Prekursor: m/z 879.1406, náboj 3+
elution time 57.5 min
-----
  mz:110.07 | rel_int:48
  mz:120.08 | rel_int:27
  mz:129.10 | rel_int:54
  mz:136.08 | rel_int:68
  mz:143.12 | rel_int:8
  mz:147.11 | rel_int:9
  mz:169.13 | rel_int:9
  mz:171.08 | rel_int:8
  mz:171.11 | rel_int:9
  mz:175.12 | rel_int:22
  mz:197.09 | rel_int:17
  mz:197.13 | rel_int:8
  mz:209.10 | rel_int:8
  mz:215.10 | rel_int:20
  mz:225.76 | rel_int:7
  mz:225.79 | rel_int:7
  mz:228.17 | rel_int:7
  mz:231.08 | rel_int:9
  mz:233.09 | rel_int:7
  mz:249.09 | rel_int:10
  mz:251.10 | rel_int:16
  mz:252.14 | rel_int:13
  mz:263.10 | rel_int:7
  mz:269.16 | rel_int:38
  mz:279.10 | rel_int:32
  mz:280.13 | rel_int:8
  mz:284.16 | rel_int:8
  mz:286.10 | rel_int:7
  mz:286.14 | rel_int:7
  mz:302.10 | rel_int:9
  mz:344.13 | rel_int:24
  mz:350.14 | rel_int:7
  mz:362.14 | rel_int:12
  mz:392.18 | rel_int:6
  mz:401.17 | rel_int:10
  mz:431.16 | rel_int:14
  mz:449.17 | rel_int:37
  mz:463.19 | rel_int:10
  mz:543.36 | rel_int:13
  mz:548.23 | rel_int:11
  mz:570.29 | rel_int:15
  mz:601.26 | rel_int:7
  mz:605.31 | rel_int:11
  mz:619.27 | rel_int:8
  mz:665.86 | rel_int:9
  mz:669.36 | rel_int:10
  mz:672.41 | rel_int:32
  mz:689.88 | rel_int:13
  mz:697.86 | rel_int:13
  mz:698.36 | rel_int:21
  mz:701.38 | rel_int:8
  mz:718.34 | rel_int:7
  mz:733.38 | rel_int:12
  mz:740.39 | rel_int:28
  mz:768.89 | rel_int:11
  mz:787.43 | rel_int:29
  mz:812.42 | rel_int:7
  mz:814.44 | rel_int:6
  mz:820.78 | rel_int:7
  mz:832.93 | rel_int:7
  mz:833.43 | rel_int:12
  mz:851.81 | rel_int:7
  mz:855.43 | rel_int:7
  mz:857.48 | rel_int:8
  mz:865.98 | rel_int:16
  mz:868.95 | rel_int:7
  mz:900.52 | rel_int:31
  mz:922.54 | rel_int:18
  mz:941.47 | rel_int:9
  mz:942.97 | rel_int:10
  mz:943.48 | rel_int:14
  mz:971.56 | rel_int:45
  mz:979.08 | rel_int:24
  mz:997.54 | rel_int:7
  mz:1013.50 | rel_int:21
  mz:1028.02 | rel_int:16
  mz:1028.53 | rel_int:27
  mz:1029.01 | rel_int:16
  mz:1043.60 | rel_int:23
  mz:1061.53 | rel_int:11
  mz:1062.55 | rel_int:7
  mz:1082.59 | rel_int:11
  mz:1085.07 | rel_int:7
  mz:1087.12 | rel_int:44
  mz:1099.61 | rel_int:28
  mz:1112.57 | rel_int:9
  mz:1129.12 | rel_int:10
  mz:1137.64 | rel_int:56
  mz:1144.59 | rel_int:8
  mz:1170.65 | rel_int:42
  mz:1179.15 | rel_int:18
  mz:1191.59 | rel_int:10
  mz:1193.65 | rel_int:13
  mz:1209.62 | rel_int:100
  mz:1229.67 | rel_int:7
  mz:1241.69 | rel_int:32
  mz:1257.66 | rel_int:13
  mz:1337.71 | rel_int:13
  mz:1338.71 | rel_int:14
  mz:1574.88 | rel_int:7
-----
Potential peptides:
  [+42.0106]-ATM[+15.9949]TSELLRPVHAAQALDEAALLR (90%)
Mods: acetylation on the N-terminus and oxidation on M3
Molecular formula: C113H191N33O37S
Theoretical neutral mass: 2634.3799 Da
Backbone bonds with an ion: 18 of 23
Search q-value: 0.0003
Organism: Triticum aestivum
Observed mass: 2634.400 Da
Fragment ions: {"imm. H": 110.07, "internal-PV-CO": 169.13, "y1": 175.12, "b2-H2O": 197.09, "internal-PV": 197.13, "internal-HA": 209.10, "b2": 215.10, "internal-TM[+15.9949]-H2O": 231.08, "internal-TM[+15.9949]": 249.09, "b3-H2O": 344.13, "internal-TM[+15.9949]T": 350.14, "b3": 362.14, "b4": 463.19, "y5": 543.36, "y6": 672.41, "y13++": 689.88, "b12++": 697.86, "b12++ iso1": 698.36, "b13++": 733.38, "b14++": 768.89, "y7": 787.43, "b15++": 832.93, "b15++ iso1": 833.43, "y16-NH3++": 857.48, "y16++": 865.98, "y8": 900.52, "y17++": 922.54, "y9": 971.56, "y18++": 979.08, "b9-CH4SO": 997.54, "y19++": 1043.60, "b9": 1061.53, "y10-NH3": 1082.59, "y20++": 1087.12, "y10": 1099.61, "y21-NH3++": 1129.12, "y21++": 1137.64, "y11": 1170.65, "a11": 1229.67, "y12": 1241.69, "b11": 1257.66, "y15": 1574.88}

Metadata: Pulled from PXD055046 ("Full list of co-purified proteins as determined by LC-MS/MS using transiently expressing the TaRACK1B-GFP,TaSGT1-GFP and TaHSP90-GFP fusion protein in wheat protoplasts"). The sample is from Triticum aestivum. Protoplasts harvested 16 h after transfection, lysed, immunoprecipitated on beads, glycine elution; SDS lysis, overnight trypsin digestion, C18 desalting; nanoLC (Easy nLC) Q Exactive LC-MS/MS, data-dependent acquisition. Recorded for this sample: material: protoplasts; genotype: transient expression of TaSGT1-GFP; treatment: bait TaSGT1-GFP; time: 16 h after transfection; extract: immunoprecipitation eluate. The proteins underwent trypsin digestion. Ion dissociation was performed by HCD.